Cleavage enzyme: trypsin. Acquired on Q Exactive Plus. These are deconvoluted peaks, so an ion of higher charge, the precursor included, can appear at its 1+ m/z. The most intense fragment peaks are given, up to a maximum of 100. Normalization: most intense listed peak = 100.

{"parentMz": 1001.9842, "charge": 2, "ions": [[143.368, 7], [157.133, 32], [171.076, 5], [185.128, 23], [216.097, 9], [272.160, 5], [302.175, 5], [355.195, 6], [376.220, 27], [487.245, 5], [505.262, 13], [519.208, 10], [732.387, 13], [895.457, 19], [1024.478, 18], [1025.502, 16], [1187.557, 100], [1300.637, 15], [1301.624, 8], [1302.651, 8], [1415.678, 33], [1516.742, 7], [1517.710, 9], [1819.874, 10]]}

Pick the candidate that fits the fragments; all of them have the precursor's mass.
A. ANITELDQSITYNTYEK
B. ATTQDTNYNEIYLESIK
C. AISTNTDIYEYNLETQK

The answer is C.

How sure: almost certain
Interpreted peaks:
a2	157.133
b2	185.128
internal TN	216.097
b3	272.160
b4-H2O	355.195
y3	376.220
b5	487.245
y4	505.262
y6	732.387
y7	895.457
y8	1024.478
y9	1187.557
y10	1300.637
y11	1415.678
y12	1516.742